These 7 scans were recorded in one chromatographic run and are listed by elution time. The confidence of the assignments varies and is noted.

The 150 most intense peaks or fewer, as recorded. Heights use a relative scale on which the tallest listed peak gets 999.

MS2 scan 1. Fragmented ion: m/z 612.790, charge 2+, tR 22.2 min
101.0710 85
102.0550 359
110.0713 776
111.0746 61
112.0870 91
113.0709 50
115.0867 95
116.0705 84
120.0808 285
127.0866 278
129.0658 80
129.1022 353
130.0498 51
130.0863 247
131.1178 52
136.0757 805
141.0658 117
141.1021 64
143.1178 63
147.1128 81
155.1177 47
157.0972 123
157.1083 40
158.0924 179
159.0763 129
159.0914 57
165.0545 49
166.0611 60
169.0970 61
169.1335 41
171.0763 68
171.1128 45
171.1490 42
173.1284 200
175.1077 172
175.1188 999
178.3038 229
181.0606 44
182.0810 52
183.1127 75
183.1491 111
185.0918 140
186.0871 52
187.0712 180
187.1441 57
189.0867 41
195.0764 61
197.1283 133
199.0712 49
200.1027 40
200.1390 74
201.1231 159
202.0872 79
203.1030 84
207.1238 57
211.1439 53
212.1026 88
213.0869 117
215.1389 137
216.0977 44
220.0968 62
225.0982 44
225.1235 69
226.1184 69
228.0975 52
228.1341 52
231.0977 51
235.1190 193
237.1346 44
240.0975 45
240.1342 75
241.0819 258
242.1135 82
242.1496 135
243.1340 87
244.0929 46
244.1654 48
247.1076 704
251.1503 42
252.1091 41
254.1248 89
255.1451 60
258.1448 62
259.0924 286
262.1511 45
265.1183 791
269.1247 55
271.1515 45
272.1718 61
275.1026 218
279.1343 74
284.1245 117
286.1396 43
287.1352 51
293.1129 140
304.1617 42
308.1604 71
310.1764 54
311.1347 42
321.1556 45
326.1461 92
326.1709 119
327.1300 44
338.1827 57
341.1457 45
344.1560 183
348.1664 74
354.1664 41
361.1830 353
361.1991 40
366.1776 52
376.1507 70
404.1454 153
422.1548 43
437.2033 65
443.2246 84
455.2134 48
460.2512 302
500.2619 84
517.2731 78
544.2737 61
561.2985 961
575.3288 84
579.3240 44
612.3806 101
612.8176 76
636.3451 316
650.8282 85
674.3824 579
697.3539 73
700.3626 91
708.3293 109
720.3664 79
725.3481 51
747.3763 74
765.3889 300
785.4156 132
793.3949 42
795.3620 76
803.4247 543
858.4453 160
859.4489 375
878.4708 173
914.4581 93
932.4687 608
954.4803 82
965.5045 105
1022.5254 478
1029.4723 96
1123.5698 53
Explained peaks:
mz,ion
175.1188,y1
561.2985,y5
136.0757,Imm-Y
265.1183,a2
932.4687,y8
674.3824,y6
803.4247,y7
102.0550,a1
129.1022,int(VG-CO)
361.1830,y3
460.2512,y4
259.0924,int(EE)
241.0819,int(EE-H2O)
275.1026,b2-H2O
173.1284,int(TV-CO)
344.1560,y3-NH3
187.0712,int(GE)
158.0924,y1-NH3
201.1231,int(TV)
404.1454,b3-H2O
293.1129,b2
215.1389,int(IT)
197.1283,int(IT-H2O)
785.4156,y7-H2O
159.0763,int(GE-CO)
157.0972,int(VG)
914.4581,y8-H2O
112.0870,Imm-R-NH3
243.1340,int(EI)
443.2246,y4-NH3
240.1342,int(TVG-H2O)
183.1127,int(TV-H2O)
225.1235,int(EI-H2O)
258.1448,int(TVG)
544.2737,y5-NH3
187.1441,int(IT-CO)
287.1352,y2-NH3
231.0977,int(EE-CO)
422.1548,b3
286.1396,int(VGE)
304.1617,y2
157.1083,y1-H2O
Candidate sequences:
1. EYEEITVGER (confidence 98%)
Mods: none
Formula: C52H81N13O21
Species: Scylla paramamosain

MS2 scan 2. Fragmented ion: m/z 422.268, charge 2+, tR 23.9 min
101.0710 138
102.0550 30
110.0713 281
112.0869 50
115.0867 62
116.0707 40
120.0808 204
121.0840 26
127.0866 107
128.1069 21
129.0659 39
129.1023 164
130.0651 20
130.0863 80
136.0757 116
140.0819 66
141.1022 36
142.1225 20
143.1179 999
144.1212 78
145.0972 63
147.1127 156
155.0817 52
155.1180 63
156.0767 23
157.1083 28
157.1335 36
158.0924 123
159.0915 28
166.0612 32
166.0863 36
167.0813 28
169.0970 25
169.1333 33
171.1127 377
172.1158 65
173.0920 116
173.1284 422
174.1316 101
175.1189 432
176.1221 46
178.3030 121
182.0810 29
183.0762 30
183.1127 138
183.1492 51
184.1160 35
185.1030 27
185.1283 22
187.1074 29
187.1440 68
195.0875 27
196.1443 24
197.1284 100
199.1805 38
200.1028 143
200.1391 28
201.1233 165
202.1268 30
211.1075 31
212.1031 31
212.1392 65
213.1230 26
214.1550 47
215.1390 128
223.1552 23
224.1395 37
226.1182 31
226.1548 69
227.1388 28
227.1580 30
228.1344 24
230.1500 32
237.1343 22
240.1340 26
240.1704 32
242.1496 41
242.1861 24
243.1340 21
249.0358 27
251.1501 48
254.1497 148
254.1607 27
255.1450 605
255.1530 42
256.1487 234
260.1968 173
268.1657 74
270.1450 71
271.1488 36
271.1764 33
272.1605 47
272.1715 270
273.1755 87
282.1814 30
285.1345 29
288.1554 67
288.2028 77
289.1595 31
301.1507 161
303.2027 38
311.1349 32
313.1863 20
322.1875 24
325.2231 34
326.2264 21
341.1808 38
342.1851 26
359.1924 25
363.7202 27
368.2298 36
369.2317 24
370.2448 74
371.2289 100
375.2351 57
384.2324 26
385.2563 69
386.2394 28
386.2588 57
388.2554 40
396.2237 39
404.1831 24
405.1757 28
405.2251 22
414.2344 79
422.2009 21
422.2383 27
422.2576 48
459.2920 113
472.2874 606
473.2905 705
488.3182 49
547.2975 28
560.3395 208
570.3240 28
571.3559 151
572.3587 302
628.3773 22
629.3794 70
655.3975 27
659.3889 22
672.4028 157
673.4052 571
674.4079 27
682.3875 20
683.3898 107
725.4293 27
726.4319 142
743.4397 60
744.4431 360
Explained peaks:
mz,ion
143.1179,a2
171.1127,b2
560.3395,y5
260.1968,y2
129.1023,y1-H2O
147.1127,y1
101.0710,Imm-Q
459.2920,y4
371.2289,y3-NH3
130.0863,y1-NH3
144.1212,a2 isotope
370.2448,y3-H2O
172.1158,b2 isotope
272.1605,y5-NH3^2+
388.2554,y3
230.1500,y4^2+
242.1861,y2-H2O
Candidate sequences:
1. GLLTAQIK (confidence 90%)
Mods: none
Formula: C38H70N10O11
Species: Scylla paramamosain
Likely interfering peptide: VATVSLPR, charge 2, m/z 421.76; its peaks: y1 175.1189, y2 272.1715, y3 385.2563, y4 472.2874, y5 571.3559, y6 672.4028, y7 743.4397

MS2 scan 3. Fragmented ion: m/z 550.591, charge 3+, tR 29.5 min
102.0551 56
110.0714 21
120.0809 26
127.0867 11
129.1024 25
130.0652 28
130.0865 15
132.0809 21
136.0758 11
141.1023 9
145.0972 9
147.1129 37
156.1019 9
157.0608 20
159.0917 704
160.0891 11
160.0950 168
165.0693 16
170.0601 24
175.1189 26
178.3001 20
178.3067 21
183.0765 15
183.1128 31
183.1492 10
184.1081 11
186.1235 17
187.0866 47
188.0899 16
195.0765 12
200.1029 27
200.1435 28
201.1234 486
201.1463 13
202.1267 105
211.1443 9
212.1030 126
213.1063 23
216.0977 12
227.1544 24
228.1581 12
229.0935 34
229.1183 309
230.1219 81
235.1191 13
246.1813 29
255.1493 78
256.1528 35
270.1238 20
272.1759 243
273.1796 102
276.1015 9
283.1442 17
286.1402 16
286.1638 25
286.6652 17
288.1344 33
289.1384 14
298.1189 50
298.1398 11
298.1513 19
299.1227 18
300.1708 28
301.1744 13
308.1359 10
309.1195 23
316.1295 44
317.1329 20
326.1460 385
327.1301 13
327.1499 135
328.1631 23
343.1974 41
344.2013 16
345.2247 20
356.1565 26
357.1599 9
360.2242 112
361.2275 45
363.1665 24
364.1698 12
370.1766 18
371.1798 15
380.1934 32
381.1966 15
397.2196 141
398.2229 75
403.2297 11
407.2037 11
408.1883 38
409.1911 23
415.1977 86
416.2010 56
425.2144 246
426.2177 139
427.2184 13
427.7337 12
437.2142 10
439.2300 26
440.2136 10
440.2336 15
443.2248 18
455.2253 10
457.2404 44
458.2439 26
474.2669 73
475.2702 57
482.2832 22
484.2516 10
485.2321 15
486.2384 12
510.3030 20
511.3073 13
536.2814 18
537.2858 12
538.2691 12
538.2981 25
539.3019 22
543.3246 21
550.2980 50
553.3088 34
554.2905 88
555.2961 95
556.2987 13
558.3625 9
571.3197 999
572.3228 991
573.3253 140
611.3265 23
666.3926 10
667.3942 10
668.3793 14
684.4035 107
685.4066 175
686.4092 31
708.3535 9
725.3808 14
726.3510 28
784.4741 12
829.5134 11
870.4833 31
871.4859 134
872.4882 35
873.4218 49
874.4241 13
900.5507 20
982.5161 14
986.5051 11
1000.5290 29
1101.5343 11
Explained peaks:
mz,ion
212.1030,b2-CH4SO
102.0551,Imm-E
873.4218,y7
726.3510,y6
175.1189,y1
120.0809,Imm-F
213.1063,b2-CH4SO isotope
611.3265,y5
482.2832,y4
110.0714,Imm-H
345.2247,y3
485.2321,b5-CH4SO
874.4241,y7 isotope
1101.5343,y9
986.5051,y8
437.2142,y7^2+
276.1015,b2
Candidate sequences:
1. M(+15.99)QTATDIFDEHGLR (confidence 85%)
Mods: oxidation on M1
Formula: C69H108N20O25S
Species: Scylla paramamosain

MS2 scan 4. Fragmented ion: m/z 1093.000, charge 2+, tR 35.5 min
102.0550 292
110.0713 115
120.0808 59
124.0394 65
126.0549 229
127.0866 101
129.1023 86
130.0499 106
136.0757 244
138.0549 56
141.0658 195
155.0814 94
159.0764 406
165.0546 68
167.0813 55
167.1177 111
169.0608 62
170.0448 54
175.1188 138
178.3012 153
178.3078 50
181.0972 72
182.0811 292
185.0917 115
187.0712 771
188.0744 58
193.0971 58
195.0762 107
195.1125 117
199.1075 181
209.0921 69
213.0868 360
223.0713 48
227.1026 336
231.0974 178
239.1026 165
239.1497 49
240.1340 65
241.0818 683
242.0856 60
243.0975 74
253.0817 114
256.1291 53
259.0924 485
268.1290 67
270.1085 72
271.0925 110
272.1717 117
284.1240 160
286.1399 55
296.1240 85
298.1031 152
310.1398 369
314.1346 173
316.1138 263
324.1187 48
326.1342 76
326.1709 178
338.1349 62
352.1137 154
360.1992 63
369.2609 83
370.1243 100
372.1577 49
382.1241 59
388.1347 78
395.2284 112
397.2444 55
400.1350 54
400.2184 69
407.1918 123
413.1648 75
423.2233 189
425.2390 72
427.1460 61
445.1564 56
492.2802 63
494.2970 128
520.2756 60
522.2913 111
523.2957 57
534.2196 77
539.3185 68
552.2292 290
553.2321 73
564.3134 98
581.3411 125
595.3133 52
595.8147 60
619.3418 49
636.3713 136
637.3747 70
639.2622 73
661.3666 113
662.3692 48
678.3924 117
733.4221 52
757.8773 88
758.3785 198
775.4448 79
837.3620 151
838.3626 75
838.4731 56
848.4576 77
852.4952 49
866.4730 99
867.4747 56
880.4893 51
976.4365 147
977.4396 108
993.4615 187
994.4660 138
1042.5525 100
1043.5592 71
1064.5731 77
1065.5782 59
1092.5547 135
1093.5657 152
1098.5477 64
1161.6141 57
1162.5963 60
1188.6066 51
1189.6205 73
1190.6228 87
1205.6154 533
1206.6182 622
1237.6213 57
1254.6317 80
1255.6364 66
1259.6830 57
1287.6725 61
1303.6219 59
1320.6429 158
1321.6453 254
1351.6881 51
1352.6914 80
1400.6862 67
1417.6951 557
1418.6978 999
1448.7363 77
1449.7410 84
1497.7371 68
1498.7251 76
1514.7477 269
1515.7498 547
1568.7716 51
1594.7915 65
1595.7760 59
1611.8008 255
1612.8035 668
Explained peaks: no ion series assigned
Candidate sequences: no peptide assigned

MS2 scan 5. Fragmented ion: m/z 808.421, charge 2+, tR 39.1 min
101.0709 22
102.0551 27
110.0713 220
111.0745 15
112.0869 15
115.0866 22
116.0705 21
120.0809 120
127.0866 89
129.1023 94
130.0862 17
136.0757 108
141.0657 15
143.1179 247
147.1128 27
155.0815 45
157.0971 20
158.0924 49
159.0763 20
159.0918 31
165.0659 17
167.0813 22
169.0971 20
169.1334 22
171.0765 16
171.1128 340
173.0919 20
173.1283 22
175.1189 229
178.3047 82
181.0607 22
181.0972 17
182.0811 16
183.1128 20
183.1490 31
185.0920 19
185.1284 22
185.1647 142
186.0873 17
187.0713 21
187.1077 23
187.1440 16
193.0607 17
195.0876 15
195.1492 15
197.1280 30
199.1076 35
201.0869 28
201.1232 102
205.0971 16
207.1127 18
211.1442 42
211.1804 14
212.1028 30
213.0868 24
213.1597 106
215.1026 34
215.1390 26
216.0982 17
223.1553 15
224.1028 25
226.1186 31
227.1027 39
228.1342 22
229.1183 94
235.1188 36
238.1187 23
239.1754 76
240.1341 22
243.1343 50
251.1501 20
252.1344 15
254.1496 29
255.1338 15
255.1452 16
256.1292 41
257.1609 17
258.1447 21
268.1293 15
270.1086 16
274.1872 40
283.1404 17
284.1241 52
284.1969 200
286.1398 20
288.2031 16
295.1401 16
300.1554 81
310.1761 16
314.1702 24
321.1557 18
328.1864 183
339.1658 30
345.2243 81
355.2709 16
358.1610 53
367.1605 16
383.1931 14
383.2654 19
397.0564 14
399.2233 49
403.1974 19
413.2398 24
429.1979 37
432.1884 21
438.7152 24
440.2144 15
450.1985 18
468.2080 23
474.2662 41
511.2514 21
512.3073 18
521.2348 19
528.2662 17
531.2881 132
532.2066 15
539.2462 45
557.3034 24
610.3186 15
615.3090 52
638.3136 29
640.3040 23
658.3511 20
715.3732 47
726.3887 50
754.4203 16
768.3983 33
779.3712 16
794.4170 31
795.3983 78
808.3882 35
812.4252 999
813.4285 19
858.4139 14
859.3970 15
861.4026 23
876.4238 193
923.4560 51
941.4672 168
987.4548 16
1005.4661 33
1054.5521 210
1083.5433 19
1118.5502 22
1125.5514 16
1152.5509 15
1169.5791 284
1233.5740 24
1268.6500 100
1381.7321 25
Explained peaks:
mz,ion
812.4252,y8-CH4SO
171.1128,b2
1169.5791,y11-CH4SO
143.1179,a2
175.1189,y1
1054.5521,y10-CH4SO
284.1969,b3
876.4238,y8
328.1864,int(LVD)
941.4672,y9-CH4SO
1268.6500,y12-CH4SO
300.1554,int(EAV)
345.2243,y3
358.1610,int(DLE)
284.1241,int(EPG)
158.0924,y1-NH3
715.3732,y7-CH4SO
256.1292,int(PGT)
474.2662,y4
274.1872,y2
1005.4661,y9
102.0551,Imm-E
1381.7321,y13-CH4SO
438.7152,y8^2+
1233.5740,y11
557.3034,y5-CH4SO
238.1187,int(PGT-H2O)
1118.5502,y10
658.3511,y6-CH4SO
813.4285,y8-CH4SO isotope
383.2654,b4
257.1609,y2-NH3
779.3712,y7
987.4548,y9-H2O
355.2709,a4
112.0869,Imm-R-NH3
532.2066,int(PGTM(+15.99)E)
859.3970,y8-NH3
858.4139,y8-H2O
Candidate sequences:
1. AVLVDLEPGTM(+15.99)EAVR (confidence 95%)
Mods: oxidation on M11
Formula: C69H118N18O24S

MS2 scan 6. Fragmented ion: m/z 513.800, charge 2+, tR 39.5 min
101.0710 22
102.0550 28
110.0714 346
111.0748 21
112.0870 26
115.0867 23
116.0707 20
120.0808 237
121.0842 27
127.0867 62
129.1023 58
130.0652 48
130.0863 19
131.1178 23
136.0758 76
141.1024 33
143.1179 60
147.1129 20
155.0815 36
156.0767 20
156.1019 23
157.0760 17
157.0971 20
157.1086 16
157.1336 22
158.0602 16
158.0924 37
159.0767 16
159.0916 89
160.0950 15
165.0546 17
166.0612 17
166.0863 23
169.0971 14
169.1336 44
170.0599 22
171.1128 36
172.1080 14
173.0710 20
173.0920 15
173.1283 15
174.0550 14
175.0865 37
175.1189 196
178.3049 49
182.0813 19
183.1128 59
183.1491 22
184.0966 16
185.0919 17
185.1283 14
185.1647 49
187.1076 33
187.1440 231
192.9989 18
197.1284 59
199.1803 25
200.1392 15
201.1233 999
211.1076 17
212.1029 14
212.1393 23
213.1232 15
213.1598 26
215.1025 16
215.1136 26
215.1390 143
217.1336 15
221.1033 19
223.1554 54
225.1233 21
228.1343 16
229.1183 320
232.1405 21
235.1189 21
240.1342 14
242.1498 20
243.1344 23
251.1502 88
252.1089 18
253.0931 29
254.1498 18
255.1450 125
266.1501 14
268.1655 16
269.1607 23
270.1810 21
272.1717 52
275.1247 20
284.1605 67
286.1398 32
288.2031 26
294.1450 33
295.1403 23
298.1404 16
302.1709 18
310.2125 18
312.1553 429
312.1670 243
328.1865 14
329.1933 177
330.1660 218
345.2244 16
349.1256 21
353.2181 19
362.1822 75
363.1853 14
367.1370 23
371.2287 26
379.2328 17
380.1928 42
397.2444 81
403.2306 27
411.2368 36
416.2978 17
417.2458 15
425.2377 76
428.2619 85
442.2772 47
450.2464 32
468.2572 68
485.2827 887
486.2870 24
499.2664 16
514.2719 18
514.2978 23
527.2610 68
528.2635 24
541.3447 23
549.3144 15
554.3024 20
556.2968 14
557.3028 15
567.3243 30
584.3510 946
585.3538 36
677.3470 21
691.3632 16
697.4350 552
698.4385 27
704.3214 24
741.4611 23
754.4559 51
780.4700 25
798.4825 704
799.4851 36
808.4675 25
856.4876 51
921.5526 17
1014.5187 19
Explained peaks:
mz,ion
201.1233,a2
584.3510,y6
485.2827,y5
798.4825,y8
697.4350,y7
312.1553,b3-H2O
229.1183,b2
312.1670,y3-NH3
187.1440,int(LT-CO)
330.1660,b3
175.1189,y1
329.1933,y3
215.1390,int(LT)
255.1450,y2-NH3
428.2619,y4
425.2377,b4-H2O
468.2572,y5-NH3
127.0867,int(GP-CO)
197.1284,int(LT-H2O)
129.1023,int(VG-CO)
272.1717,y2
185.1647,int(LV-CO)
158.0924,y1-NH3
155.0815,int(GP)
799.4851,y8 isotope
411.2368,y4-NH3
585.3538,y6 isotope
567.3243,y6-NH3
698.4385,y7 isotope
112.0870,Imm-R-NH3
371.2287,int(TLVG)
213.1598,int(LV)
780.4700,y8-H2O
486.2870,y5 isotope
270.1810,int(LVG)
157.0971,int(VG)
254.1498,int(VGP)
302.1709,a3
211.1076,b2-H2O
157.1086,y1-H2O
Candidate sequences:
1. DLTLVGVGPR (confidence 99%)
Mods: none
Formula: C45H79N13O14
Species: Scylla paramamosain

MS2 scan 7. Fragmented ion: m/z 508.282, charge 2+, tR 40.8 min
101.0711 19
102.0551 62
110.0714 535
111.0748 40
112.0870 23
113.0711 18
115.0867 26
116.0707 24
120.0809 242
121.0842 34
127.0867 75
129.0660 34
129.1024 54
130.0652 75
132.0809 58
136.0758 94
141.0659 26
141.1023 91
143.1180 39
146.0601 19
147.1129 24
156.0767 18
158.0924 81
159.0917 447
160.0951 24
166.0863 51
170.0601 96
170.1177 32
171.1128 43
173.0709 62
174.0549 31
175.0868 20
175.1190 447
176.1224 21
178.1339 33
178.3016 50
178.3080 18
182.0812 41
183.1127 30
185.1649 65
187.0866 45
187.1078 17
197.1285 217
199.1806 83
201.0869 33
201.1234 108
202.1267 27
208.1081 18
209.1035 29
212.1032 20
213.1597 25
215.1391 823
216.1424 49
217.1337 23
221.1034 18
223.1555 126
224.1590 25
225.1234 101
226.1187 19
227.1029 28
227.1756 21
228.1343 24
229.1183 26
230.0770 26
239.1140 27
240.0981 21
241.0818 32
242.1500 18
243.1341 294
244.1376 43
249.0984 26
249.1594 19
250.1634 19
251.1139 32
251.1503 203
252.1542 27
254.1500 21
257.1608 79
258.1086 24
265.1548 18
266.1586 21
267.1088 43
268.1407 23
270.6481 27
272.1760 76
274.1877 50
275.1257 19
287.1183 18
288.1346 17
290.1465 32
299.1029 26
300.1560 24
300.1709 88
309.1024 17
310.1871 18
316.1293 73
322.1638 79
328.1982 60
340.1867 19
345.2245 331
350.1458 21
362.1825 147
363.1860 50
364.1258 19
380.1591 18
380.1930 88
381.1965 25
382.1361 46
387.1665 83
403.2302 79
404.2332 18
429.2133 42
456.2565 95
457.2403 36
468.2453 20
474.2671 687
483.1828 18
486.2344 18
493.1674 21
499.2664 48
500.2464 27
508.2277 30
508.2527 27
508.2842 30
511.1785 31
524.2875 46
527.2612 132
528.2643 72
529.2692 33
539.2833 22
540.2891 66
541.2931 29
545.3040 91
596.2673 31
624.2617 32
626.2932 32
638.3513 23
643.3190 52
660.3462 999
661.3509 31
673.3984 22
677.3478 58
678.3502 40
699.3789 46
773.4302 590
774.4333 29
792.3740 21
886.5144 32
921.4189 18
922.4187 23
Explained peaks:
mz,ion
660.3462,y5
215.1391,a2
474.2671,y4
773.4302,y6
159.0917,Imm-W
175.1190,y1
345.2245,y3
243.1341,b2
225.1234,b2-H2O
456.2565,y4-H2O
300.1709,int(LW)
387.1665,int(WEA)
199.1806,int(LL-CO)
158.0924,y1-NH3
257.1608,y2-NH3
322.1638,y5-NH3^2+
272.1760,int(LW-CO)
316.1293,int(WE)
102.0551,a1
328.1982,y3-NH3
643.3190,y5-NH3
274.1877,y2
216.1424,a2 isotope
524.2875,b4-H2O
244.1376,b2 isotope
171.1128,int(AV)
429.2133,int(LWE)
143.1180,int(AV-CO)
457.2403,y4-NH3
201.0869,int(EA)
886.5144,y7
661.3509,y5 isotope
508.2842,prec^2+
774.4333,y6 isotope
500.2464,int(LWEA)
160.0951,Imm-W isotope
300.1560,int(EAV)
112.0870,Imm-R-NH3
176.1224,y1 isotope
227.1756,int(LL)
486.2344,int(WEAV)
288.1346,int(WE-CO)
Candidate sequences:
1. ELLWEAVR (confidence 99%)
Mods: none
Formula: C47H74N12O13
Species: Scylla paramamosain

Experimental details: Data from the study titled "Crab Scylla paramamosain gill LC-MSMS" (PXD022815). The origin of the sample is Scylla paramamosain. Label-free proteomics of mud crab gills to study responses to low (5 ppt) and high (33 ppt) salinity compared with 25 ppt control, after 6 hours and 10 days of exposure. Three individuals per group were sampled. The proteins had been digested by trypsin. Tandem mass spectra were obtained on Orbitrap Fusion Lumos by means of HCD fragmentation.